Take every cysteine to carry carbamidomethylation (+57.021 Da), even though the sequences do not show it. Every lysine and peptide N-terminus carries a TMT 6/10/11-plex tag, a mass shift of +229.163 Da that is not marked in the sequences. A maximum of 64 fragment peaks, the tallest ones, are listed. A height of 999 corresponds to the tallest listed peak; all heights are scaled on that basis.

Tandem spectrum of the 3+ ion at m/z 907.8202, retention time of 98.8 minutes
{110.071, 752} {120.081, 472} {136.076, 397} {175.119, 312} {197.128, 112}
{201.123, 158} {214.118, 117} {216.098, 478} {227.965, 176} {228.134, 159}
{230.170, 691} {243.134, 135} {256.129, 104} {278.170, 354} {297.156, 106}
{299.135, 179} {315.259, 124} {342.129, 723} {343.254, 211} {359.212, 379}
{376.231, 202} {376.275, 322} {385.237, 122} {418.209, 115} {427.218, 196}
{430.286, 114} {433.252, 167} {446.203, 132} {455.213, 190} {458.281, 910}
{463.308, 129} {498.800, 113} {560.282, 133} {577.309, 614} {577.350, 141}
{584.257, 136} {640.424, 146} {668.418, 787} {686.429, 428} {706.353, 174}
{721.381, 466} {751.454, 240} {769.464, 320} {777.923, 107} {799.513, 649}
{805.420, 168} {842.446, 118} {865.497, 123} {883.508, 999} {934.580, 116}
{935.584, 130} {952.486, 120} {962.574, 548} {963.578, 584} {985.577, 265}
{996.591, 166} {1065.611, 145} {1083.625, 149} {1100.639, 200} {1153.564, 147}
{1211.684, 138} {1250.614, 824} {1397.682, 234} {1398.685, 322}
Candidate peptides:
#1 EVPITNISQIFPSNFVEPSAFR	confident
Mods: only the fixed ones; Elemental formula: C123[13C]4H194N29[15N]O36; Intensity explained: 54%; Bonds covered: 16 of 21; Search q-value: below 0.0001; Observed mass: 2720.439 Da; Residues the ladder does not order: P3-I4, S13-N14, P18-F21
Fragment assignments: [(883.508, "b(6)"), (458.281, "b(2)"), (1250.614, "y(11)"), (668.418, "b(4)"), (230.170, "tag ion"), (577.309, "y(5)"), (216.098, "int(TN)"), (120.081, "imm(F)"), (359.212, "b(1)"), (1398.685, "y(12) 13C"), (769.464, "b(5)"), (175.119, "y(1)"), (751.454, "b(5)-H2O"), (1397.682, "y(12)"), (299.135, "int(PSN)"), (706.353, "y(6)"), (805.420, "y(7)"), (996.591, "b(7)"), (228.134, "int(NI)"), (201.123, "int(IS)"), (1083.625, "b(8)"), (1153.564, "y(10)"), (640.424, "a(4)"), (1065.611, "b(8)-H2O"), (1211.684, "b(9)"), (560.282, "y(5)-NH3"), (446.203, "int(FPSN)"), (865.497, "b(6)-H2O"), (952.486, "y(8)"), (430.286, "a(2)"), (197.128, "int(VP)"), (256.129, "int(PSA)")]

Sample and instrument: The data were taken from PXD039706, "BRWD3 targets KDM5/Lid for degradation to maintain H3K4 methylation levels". The biological material was derived from Drosophila melanogaster. The sample: material: embryos; time: 18-24 h after egg laying; extract: anti-HA immunoprecipitation; mixed conditions: BRWD3-HA IP and Oregon-R control IP, 3 replicates each. Digestion was done with trypsin. The instrument was Orbitrap Fusion, and the fragmentation method was HCD.